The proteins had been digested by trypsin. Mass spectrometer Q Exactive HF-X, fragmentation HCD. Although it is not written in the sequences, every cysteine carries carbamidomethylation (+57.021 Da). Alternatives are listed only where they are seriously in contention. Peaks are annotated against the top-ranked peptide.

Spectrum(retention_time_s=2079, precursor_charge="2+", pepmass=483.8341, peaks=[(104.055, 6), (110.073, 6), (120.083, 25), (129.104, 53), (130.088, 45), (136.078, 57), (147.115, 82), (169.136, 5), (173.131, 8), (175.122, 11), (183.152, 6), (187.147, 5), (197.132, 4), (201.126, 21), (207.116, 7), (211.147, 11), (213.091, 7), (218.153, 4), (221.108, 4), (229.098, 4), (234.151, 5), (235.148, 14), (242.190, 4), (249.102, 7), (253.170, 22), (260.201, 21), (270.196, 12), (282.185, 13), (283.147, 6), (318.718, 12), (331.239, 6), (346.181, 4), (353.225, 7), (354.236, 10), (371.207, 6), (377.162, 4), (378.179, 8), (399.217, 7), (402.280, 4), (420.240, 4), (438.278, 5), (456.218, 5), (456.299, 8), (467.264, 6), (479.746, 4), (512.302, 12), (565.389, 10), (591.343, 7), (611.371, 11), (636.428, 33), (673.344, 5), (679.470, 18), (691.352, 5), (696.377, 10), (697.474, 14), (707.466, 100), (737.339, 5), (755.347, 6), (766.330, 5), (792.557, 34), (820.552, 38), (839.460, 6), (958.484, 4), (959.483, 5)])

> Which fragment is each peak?
129.104: y1-H2O | 130.088: y1-NH3 | 147.115: y1 | 169.136: internal-PV-CO | 197.132: internal-PV | 242.190: y2-H2O | 253.170: b2-NH3 | 260.201: y2 | 270.196: b2 | 318.718: b6 2+ | 331.239: y3 | 354.236: b7 2+ | 402.280: y4 | 438.278: internal-PVVAA | 565.389: b5 | 636.428: b6 | 679.470: a7 | 697.474: y7 | 707.466: b7 | 792.557: a8 | 820.552: b8

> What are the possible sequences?
IRPVVAAIK (high)

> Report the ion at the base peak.
The signal at m/z 707.466 corresponds to b7, namely the first 7 residues (IRPVVAA), charge 1+.